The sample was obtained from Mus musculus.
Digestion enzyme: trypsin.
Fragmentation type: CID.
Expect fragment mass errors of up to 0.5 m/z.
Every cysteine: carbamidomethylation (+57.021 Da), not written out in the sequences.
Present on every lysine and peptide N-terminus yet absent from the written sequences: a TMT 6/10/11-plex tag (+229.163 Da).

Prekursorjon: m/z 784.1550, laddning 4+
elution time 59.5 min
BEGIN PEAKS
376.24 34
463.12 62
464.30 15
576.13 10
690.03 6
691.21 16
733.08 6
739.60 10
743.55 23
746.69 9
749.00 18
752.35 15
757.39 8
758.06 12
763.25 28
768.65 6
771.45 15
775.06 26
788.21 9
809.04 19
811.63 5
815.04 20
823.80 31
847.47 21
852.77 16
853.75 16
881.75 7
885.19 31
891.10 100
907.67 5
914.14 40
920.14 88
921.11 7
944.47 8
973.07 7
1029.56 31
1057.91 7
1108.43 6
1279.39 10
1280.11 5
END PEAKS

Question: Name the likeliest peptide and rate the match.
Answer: SEVPERPNNCYAGPSGLGTGGLDISK
Estimated confidence: 0.99

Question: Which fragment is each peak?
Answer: 463.12 = y2; 376.24 = y1; 1029.56 = b17^2+; 823.80 = b12^2+; 691.21 = y4; 1279.39 = b23^2+; 576.13 = y3; 788.21 = b11^2+ or y21^3+; 944.47 = b15^2+; 973.07 = b16^2+; 1057.91 = b18^2+; 1108.43 = b19^2+

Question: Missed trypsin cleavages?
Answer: No, none.

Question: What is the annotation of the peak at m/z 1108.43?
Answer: m/z 1108.43, ion b19^2+, the first 19 residues (SEVPERPNNCYAGPSGLGT), charge 2+.

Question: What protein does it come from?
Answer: Proline-rich transmembrane protein 3 (Prrt3, Q6PE13), residues 717 to 742.

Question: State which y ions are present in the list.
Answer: y1, y2, y3 and y4.